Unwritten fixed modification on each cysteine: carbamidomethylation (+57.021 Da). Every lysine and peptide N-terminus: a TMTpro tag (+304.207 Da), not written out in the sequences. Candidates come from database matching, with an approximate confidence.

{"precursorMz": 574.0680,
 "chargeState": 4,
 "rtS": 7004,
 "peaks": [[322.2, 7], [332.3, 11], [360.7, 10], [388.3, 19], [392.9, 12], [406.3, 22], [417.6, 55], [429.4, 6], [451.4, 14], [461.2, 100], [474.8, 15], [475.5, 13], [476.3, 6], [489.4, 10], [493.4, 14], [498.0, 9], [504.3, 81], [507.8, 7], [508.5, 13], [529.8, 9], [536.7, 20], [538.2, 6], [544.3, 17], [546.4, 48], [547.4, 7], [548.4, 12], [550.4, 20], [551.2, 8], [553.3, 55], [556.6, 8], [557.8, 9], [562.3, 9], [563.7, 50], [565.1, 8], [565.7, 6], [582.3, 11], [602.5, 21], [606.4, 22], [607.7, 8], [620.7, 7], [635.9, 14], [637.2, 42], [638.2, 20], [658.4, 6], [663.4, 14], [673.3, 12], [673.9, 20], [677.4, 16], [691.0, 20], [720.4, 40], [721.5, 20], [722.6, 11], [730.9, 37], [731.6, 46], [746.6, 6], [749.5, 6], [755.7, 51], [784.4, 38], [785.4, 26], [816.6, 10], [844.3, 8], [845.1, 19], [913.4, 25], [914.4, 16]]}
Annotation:
* 322.2 = y(2)
* 392.9 = y(6)++
* 474.8 = b(7)++
* 493.4 = b(2)
* 550.4 = y(4)
* 551.2 = y(4) isotope
* 563.7 = y(12)+++
* 606.4 = b(3)
* 637.2 = y(5)
* 638.2 = y(5) isotope
* 663.4 = b(4)
* 673.3 = y(8)++
* 691.0 = b(8)++
* 720.4 = b(5)
* 721.5 = b(5) isotope
* 730.9 = y(9)++
* 746.6 = b(9)-H2O++
* 755.7 = b(9)++
* 784.4 = y(6)
* 913.4 = y(7)
* 914.4 = y(7) isotope
Possible sequences: {"MGIGGLDKEFSDIFR": "confident"}
Formula: C91[13C]14H167N21[15N]4O29S | Monoisotopic mass: 2292.2433 Da | Precursor mass error: -0.2 ppm | Explained intensity: 37% | From protein: Vesicle-fusing ATPase (Nsf, P46460) | Residues: 218-232 | Taxon: Mus musculus | Precursor neutral mass: 2292.243 Da

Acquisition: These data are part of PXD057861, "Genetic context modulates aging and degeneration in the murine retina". Sample: Mus musculus. Sample conditions: material: retina; mixed conditions: nine mouse strains at 4, 12 and 18 months, both sexes, plus pooled carrier channel. Proteins were subjected to digestion with trypsin. How were the spectra acquired? On Orbitrap Eclipse, using CID. Low-resolution MS/MS; allow 0.5 m/z on fragment masses.